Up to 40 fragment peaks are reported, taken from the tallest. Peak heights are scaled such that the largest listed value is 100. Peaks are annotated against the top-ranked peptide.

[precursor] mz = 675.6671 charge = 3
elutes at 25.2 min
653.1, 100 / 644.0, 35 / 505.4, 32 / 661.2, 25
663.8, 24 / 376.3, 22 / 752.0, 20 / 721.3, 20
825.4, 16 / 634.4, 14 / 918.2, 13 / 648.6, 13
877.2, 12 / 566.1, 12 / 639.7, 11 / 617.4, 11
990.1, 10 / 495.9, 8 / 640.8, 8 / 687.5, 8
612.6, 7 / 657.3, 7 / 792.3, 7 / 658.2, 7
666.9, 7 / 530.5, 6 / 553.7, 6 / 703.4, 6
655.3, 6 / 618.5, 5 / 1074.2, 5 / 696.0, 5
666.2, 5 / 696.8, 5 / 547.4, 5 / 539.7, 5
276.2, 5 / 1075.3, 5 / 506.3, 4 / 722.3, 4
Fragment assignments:
376.3  y1
505.4  y2
634.4  y3
721.3  y4
792.3  y5
639.7  y9(2+)
877.2  b6
495.9  b7(2+)
653.1  b10(2+)
825.4  b13(2+)
703.4  y4-H2O
644.0  b10-H2O(2+)
752.0  b12-H2O(2+)
566.1  y8-H2O(2+) or y8-NH3(2+)
617.4  b9(2+) or y3-NH3
506.3  y2 iso1
722.3  y4 iso1
ID: [TMT6plex]-AM[Oxidation]ENGEIDQASEEK[TMT6plex], 99%
Modifications: a TMT 6/10/11-plex tag on the N-terminus, oxidation on M2 and a TMT 6/10/11-plex tag on K14; Chemical formula: C77[13C]8H139N19[15N]2O33S; Precursor error: +1.0 ppm; Bond coverage: 8 of 13; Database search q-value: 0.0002

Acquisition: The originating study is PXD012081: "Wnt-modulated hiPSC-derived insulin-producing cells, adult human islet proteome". Sample origin: Homo sapiens. Recorded for this sample: run type: fraction series; material: hiPSC-derived pancreatic endocrine cells and adult pancreatic islets (mixed in TMT pool); extract: basic pH reversed-phase peptide fraction. The enzyme used for digestion was trypsin. Run on Orbitrap Fusion, fragmented with CID. Fragment masses are of low resolution, good to about 0.5 m/z.